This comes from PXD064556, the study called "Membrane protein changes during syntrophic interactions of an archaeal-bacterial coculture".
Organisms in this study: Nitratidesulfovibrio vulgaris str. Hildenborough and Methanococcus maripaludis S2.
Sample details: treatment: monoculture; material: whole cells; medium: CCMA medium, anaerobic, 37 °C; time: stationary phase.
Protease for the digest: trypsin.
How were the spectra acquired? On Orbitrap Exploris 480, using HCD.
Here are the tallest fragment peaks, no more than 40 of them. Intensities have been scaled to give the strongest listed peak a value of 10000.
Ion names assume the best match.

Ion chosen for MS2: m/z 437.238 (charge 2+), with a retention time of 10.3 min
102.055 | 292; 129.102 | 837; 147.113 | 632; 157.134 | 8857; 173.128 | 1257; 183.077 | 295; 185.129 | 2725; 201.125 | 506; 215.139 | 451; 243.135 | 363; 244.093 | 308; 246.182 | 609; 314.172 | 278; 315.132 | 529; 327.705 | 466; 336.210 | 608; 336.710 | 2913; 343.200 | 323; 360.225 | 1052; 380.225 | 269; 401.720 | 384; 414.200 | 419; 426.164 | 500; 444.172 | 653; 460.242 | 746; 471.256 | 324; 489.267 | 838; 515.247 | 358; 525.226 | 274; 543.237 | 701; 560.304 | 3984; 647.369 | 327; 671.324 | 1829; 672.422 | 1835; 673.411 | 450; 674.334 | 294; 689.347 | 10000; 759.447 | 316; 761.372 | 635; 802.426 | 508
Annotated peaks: 102.055 imm(E), 129.102 y1-H2O+, 147.113 y1+, 157.134 a2+, 185.129 b2+, 215.139 internal LE-CO, 243.135 internal LE, 244.093 internal EN, 246.182 y2+, 314.172 b3+, 315.132 internal AEN, 343.200 y3-NH3+, 360.225 y3+, 401.720 y7++, 414.200 internal AENV, 444.172 internal EAEN, 471.256 y4-H2O+, 489.267 y4+, 560.304 y5+, 689.347 y6+, 802.426 y7+
What it could be:
* ALEAENVK - 99%
Modified residues: none
Molecular formula: C37H64N10O14
Calculated monoisotopic mass: 872.4603 Da
Bond coverage: 7 of 7
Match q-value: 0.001
From protein: Acetolactate synthase (ilvB, Q6LZH8)
Protein positions: 10-17